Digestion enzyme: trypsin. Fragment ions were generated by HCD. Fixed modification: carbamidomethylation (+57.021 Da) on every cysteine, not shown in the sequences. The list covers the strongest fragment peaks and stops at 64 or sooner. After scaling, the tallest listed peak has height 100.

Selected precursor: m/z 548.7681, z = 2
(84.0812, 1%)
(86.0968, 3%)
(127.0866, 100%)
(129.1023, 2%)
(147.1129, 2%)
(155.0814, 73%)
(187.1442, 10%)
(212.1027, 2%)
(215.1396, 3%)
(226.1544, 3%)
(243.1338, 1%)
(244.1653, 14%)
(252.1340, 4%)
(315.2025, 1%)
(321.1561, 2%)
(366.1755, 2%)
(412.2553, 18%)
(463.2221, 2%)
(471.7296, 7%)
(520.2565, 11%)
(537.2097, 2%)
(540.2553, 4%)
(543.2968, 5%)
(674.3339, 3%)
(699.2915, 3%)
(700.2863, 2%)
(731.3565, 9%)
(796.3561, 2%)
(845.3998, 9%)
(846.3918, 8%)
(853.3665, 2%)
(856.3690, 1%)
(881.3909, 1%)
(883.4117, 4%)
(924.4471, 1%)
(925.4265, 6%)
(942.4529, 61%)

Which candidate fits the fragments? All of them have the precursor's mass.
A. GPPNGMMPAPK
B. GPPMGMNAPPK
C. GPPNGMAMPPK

Answer: A

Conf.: 0.99
Explained peaks:
  147.11 y1
  244.17 y2
  315.20 y3
  412.26 y4
  543.30 y5
  674.33 y6
  731.36 y7
  845.40 y8
  942.45 y9
  471.73 y9++
  520.26 y10++
  155.08 b2
  252.13 b3
  366.18 b4
  853.37 b9
  129.10 y1-H2O
  226.15 y2-H2O
  925.43 y9-NH3
  537.21 b6-NH3
  127.09 a2
  540.26 prec-NH3++
  212.10 int(PN)
  84.08 imm(K-NH3)